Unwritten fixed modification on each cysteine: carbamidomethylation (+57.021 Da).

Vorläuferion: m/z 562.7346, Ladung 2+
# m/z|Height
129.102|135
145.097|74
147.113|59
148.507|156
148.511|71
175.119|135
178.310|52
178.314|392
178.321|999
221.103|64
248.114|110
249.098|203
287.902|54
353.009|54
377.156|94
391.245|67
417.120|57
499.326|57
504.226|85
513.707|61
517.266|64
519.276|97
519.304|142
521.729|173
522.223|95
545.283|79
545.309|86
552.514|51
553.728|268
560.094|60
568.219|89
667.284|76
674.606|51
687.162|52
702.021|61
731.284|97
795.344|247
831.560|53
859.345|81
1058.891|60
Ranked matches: {"QHQYMM[+15.9949]DR": "low, 50%", "QHQYM[+15.9949]MDR": "low, 45%"}
Measured neutral mass: 1123.455 Da
What each peak is, taking the likeliest candidate: 175.119 y1 | 248.114 b2-18 | 249.098 b2-17 | 377.156 b3-17 | 504.226 y4-64 | 553.728 precursor-18(2+) | 568.219 y4 | 667.284 y5-64 | 731.284 y5 | 795.344 y6-64 | 859.345 y6

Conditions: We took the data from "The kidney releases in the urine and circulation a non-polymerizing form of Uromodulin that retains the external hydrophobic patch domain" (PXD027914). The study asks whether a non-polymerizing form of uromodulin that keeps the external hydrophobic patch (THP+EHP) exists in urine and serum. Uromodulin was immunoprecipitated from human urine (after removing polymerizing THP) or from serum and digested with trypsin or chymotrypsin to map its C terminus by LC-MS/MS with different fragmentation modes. Sample conditions: organism: Homo sapiens; method: Orbitrap Fusion Lumos, trypsin digest, EThcD. Protease for the digest: trypsin. Fragmentation by HCD.